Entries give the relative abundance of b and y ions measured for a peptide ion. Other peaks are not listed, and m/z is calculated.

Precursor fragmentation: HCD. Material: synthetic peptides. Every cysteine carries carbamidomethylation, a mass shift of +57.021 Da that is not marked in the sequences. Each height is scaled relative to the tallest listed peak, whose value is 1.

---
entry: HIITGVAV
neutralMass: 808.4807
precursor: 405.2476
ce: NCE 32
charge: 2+
mass_to_charge: [118.086, 189.123, 251.150, 364.234, 465.282, 522.303, 621.372, 692.409]
rel: [1.00, 0.69, 0.80, 0.20, 0.09, 0.64, 0.48, 0.13]
assignment: ["y1+", "y2+", "b2+", "b3+", "b4+", "b5+", "b6+", "b7+"]

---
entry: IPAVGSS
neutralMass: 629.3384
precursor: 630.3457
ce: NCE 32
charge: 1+
mass_to_charge: [193.082, 211.144, 250.103, 282.181, 349.172, 381.250, 420.209, 438.271, 517.262, 525.303]
rel: [0.09, 0.40, 0.07, 0.84, 0.23, 0.36, 0.06, 0.11, 1.00, 0.09]
assignment: ["y2+", "b2+", "y3+", "b3+", "y4+", "b4+", "y5+", "b5+", "y6+", "b6+"]

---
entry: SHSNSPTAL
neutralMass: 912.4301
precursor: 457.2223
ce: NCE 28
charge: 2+
mass_to_charge: [132.102, 203.139, 225.098, 305.633, 312.130, 356.156, 401.239, 426.173, 513.205, 711.306, 782.343]
rel: [1.00, 0.80, 0.20, 0.05, 0.07, 0.09, 0.90, 0.10, 0.68, 0.55, 0.48]
assignment: ["y1+", "y2+", "b2+", "b6++", "b3+", "b7++", "y4+", "b4+", "b5+", "b7+", "b8+"]

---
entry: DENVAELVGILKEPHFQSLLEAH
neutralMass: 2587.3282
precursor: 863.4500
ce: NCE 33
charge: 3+
mass_to_charge: [156.077, 227.114, 235.124, 245.077, 356.156, 359.120, 458.188, 469.241, 529.225, 541.275, 582.325, 589.801, 654.323, 658.268, 669.357, 718.370, 771.352, 774.912, 797.415, 831.454, 859.965, 870.420, 909.499, 927.442, 944.484, 966.041, 1030.562, 1066.081, 1081.542, 1115.615, 1178.595, 1181.618, 1307.638, 1435.733, 1548.817]
rel: [0.88, 0.40, 0.09, 0.62, 0.17, 1.00, 0.35, 0.10, 0.13, 0.03, 0.03, 0.20, 0.03, 0.15, 0.08, 0.08, 0.08, 0.11, 0.04, 0.03, 0.24, 0.02, 0.15, 0.02, 0.08, 0.08, 0.07, 0.16, 0.06, 0.02, 0.22, 0.01, 0.04, 0.03, 0.01]
assignment: ["y1+", "y2+", "y4++", "b2+", "y3+", "b3+", "b4+", "y4+", "b5+", "y9++", "y5+", "y10++", "y11++", "b6+", "y6+", "y12++", "b7+", "y13++", "y7+", "y14++", "y15++", "b8+", "y16++", "b9+", "y8+", "y17++", "y18++", "y19++", "y9+", "y20++", "y10+", "b21++", "y11+", "y12+", "y13+"]

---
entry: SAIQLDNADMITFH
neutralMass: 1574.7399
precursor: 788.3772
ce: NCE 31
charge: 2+
mass_to_charge: [156.077, 159.076, 272.160, 303.145, 400.219, 404.193, 513.303, 517.277, 648.317, 763.344, 834.381, 948.424, 1063.451, 1176.535, 1304.594]
rel: [1.00, 0.24, 0.51, 0.42, 0.35, 0.81, 0.14, 0.25, 0.31, 0.24, 0.19, 0.26, 0.66, 0.64, 0.16]
assignment: ["y1+", "b2+", "b3+", "y2+", "b4+", "y3+", "b5+", "y4+", "y5+", "y6+", "y7+", "y8+", "y9+", "y10+", "y11+"]

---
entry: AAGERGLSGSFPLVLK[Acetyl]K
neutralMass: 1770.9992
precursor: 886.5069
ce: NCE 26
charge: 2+
mass_to_charge: [147.113, 200.103, 317.218, 430.302, 485.247, 529.371, 565.783, 622.325, 671.859, 722.438, 728.401, 739.508, 742.384, 813.454, 1033.506, 1243.643, 1342.711, 1455.795, 1625.901]
rel: [0.24, 0.06, 1.00, 0.87, 0.05, 0.27, 0.32, 0.52, 0.51, 0.19, 0.08, 0.49, 0.06, 0.28, 0.91, 0.54, 0.85, 0.83, 0.33]
assignment: ["y1+", "b3+", "y2+", "y3+", "b5+", "y4+", "b12++", "b13++", "b14++", "y13++", "b15++", "y6+", "b8+", "b16++", "b11+", "b13+", "b14+", "b15+", "b16+"]

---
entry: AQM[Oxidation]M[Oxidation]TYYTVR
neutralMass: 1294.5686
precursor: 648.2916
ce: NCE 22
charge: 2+
mass_to_charge: [175.119, 200.103, 274.187, 347.138, 375.235, 494.174, 538.298, 548.744, 595.221, 612.773, 701.362, 758.285, 802.409, 921.348, 949.445, 1022.396, 1096.480, 1121.464]
rel: [0.11, 0.36, 0.07, 0.12, 0.19, 0.06, 0.23, 1.00, 0.06, 0.23, 0.15, 0.06, 0.19, 0.06, 0.26, 0.02, 0.55, 0.03]
assignment: ["y1+", "b2+", "y2+", "b3+", "y3+", "b4+", "y4+", "y8++", "b5+", "y9++", "y5+", "b6+", "y6+", "b7+", "y7+", "b8+", "y8+", "b9+"]

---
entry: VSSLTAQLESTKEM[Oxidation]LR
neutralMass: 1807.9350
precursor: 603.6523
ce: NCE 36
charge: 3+
mass_to_charge: [175.119, 187.108, 274.140, 288.203, 397.215, 435.238, 440.731, 505.253, 561.795, 564.281, 625.824, 661.343, 692.376, 711.867, 768.409, 793.424, 811.925, 855.441, 880.456, 1009.498, 1122.582, 1250.641, 1321.678]
rel: [0.32, 0.57, 0.04, 0.12, 0.05, 0.13, 0.07, 0.19, 0.19, 0.32, 0.20, 0.39, 0.25, 0.56, 0.06, 0.22, 0.07, 0.17, 0.69, 1.00, 0.72, 0.25, 0.14]
assignment: ["y1+", "b2+", "b3+", "y2+", "y6++", "y3+", "y7++", "y8++", "y9++", "y4+", "y10++", "y11++", "y5+", "y12++", "y13++", "y6+", "y14++", "y15++", "y7+", "y8+", "y9+", "y10+", "y11+"]

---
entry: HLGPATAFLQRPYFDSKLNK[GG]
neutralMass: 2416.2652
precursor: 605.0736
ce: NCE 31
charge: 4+
mass_to_charge: [251.150, 261.156, 308.172, 375.199, 398.211, 461.246, 476.262, 577.309, 596.833, 648.346, 691.365, 703.410, 726.891, 755.394, 795.415, 800.425, 811.936, 818.437, 857.939, 885.470, 920.989, 965.505, 971.513]
rel: [0.57, 0.39, 0.30, 0.23, 0.13, 0.08, 0.64, 0.64, 0.11, 0.89, 0.19, 0.23, 0.62, 0.95, 0.55, 0.20, 0.99, 0.21, 0.47, 1.00, 0.26, 0.13, 0.18]
assignment: ["b2+", "y1+", "b3+", "y2+", "b8++", "y10+++", "b5+", "b6+", "b11++", "b7+", "y10++", "y5+", "b13++", "y11++", "b8+", "b14++", "y12++", "y6+", "b15++", "y13++", "y14++", "y7+", "y15++"]

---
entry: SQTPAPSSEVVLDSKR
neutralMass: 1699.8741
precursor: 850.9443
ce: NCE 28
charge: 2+
mass_to_charge: [175.119, 216.098, 317.146, 390.246, 485.235, 505.273, 608.830, 618.357, 644.349, 692.875, 717.425, 743.399, 816.494, 945.536, 1032.568, 1119.600, 1216.653, 1287.690, 1384.743, 1485.791]
rel: [0.04, 0.46, 0.32, 0.10, 0.08, 0.03, 0.69, 0.04, 0.04, 1.00, 0.04, 0.54, 0.08, 0.04, 0.03, 0.04, 0.69, 0.12, 0.64, 0.07]
assignment: ["y1+", "b2+", "b3+", "y3+", "b5+", "y4+", "y11++", "y5+", "y12++", "y13++", "y6+", "y14++", "y7+", "y8+", "y9+", "y10+", "y11+", "y12+", "y13+", "y14+"]

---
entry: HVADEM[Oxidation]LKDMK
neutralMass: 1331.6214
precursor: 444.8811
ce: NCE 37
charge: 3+
mass_to_charge: [147.113, 237.135, 278.153, 308.172, 350.142, 393.180, 423.199, 513.236, 521.275, 528.245, 552.241, 634.359, 699.277, 781.395, 812.361]
rel: [0.83, 1.00, 1.00, 0.11, 0.04, 0.23, 0.53, 0.02, 0.19, 0.07, 0.46, 0.13, 0.17, 0.01, 0.06]
assignment: ["y1+", "b2+", "y2+", "b3+", "b6++", "y3+", "b4+", "y8++", "y4+", "b9++", "b5+", "y5+", "b6+", "y6+", "b7+"]

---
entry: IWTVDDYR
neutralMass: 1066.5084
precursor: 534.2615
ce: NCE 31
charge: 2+
mass_to_charge: [175.119, 300.171, 338.182, 401.218, 453.209, 477.719, 568.236, 667.305, 768.352, 954.432]
rel: [0.03, 0.18, 0.44, 0.03, 0.08, 0.02, 0.11, 0.17, 1.00, 0.19]
assignment: ["y1+", "b2+", "y2+", "b3+", "y3+", "y7++", "y4+", "y5+", "y6+", "y7+"]